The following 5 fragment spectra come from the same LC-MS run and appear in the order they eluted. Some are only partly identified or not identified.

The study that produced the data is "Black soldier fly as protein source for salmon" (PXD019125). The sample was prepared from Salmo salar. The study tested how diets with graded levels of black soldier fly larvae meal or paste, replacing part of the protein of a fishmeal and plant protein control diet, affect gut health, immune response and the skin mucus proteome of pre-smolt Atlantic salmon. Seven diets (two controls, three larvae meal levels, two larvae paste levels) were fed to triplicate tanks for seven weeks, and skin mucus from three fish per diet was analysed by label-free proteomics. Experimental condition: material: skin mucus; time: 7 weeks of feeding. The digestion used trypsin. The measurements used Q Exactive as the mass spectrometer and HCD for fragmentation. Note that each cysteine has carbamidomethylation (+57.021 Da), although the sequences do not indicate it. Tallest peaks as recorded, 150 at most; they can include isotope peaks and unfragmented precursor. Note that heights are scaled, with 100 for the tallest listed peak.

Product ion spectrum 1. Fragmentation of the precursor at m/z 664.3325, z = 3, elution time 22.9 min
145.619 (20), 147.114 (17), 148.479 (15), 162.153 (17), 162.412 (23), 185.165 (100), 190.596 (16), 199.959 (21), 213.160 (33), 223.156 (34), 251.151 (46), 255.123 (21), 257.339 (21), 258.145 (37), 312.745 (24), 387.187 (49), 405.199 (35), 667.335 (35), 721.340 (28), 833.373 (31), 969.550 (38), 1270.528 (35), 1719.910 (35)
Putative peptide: VILHMKEDQTEYVEEK (prob. 0.90)
Peak labels: 185.165 is a2, 387.187 is y3-H2O, 251.151 is int. LH, 258.145 is y2-H2O, 405.199 is y3, 667.335 is y5, 223.156 is int. LH-CO, 213.160 is b2, 833.373 is y13^2, 147.114 is y1

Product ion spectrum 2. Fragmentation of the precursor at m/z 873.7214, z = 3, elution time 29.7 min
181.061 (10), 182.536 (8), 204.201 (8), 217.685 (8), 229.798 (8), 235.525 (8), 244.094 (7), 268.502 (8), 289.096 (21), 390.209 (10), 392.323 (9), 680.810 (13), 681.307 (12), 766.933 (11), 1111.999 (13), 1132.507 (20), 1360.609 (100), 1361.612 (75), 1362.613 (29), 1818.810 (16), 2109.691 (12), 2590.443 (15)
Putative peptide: CQVQDGVQACIPMSTGTCHVSGAR (prob. 0.60)
Peak labels: 1360.609 is y13, 1361.612 is y13 13C, 1362.613 is y13 13C2, 289.096 is b2, 1132.507 is y11, 680.810 is y13^2, 681.307 is y13^2 13C, 390.209 is y4, 244.094 is int. QD

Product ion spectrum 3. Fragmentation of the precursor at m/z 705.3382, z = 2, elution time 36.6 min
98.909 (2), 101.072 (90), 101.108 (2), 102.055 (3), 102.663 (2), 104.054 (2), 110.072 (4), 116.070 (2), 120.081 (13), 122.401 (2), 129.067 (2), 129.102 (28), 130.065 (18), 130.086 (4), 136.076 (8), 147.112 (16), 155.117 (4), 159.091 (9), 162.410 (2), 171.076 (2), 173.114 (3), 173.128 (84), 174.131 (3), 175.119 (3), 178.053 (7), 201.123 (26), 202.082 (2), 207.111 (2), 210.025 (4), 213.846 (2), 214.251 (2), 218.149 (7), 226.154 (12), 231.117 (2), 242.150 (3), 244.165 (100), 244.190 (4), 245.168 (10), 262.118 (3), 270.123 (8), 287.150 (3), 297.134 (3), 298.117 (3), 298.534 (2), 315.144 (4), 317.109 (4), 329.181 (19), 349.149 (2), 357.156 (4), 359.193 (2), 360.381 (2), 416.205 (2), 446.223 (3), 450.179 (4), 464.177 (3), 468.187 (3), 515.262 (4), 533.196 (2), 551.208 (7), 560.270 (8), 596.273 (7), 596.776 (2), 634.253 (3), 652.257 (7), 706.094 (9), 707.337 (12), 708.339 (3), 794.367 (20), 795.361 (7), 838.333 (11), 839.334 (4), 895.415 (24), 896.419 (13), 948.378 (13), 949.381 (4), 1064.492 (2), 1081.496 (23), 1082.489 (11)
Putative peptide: SLQWTSFNSDPK (prob. 0.99)
Peak labels: 244.165 is y2, 101.072 is imm(Q), 173.128 is a2, 129.102 is y1-H2O, 201.123 is b2, 895.415 is y8, 1081.496 is y9, 794.367 is y7, 329.181 is b3, 147.112 is y1, 120.081 is imm(F), 896.419 is y8 13C, 226.154 is y2-H2O, 707.337 is y6, 245.168 is y2 13C, 159.091 is imm(W), 560.270 is y5, 596.273 is y10-H2O^2, 130.086 is y1-NH3, 317.109 is int. NSD, 515.262 is b4, 315.144 is int. QW, 174.131 is a2 13C, 242.150 is int. LQ, 464.177 is int. FNSD, 446.223 is y4, 287.150 is int. QW-CO, 262.118 is int. FN, 708.339 is y6 13C, 101.108 is imm(K), 349.149 is int. SFN, 359.193 is y3, 202.082 is int. NS, 596.776 is y10-H2O^2 13C

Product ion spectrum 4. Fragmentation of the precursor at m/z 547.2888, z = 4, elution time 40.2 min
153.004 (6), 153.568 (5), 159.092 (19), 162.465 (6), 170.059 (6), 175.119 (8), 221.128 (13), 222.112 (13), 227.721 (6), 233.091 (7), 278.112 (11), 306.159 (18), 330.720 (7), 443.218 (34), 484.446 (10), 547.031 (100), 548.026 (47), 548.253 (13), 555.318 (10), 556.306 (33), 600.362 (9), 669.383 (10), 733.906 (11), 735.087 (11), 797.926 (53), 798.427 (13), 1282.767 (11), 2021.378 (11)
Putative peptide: YNWKENLNRDIALLHMR (prob. 0.90)
Peak labels: 797.926 is y13^2, 443.218 is y3, 556.306 is y4, 159.092 is imm(W), 306.159 is y2, 798.427 is y13^2 13C, 222.112 is y3^2, 278.112 is b2, 669.383 is y5, 175.119 is y1

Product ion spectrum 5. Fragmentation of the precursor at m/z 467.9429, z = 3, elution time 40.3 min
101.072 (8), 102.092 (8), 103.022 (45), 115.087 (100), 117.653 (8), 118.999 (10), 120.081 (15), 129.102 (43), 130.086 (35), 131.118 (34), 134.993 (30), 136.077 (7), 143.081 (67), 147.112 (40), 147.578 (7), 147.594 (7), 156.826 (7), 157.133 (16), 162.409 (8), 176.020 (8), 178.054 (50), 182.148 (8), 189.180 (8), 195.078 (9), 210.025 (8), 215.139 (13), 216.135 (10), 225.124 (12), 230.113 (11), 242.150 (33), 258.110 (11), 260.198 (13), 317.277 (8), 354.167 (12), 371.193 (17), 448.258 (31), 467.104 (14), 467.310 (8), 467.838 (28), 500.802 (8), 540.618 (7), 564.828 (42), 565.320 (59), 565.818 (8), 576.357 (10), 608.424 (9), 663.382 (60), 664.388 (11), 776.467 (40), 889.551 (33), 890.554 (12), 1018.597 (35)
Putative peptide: AALQELLSKGMIK (prob. 0.99)
Peak labels: 115.087 is a2, 143.081 is b2, 663.382 is y6, 565.320 is y10-NH3^2, 129.102 is y1-H2O, 564.828 is y10-H2O^2, 147.112 is y1, 776.467 is y7, 130.086 is y1-NH3, 1018.597 is y9, 242.150 is int. LQ, 889.551 is y8, 448.258 is y4, 371.193 is int. LQE, 260.198 is y2, 890.554 is y8 13C, 258.110 is int. QE, 230.113 is int. QE-CO, 664.388 is y6 13C, 576.357 is y5, 216.135 is int. SK, 101.072 is imm(Q), 565.818 is y10-NH3^2 13C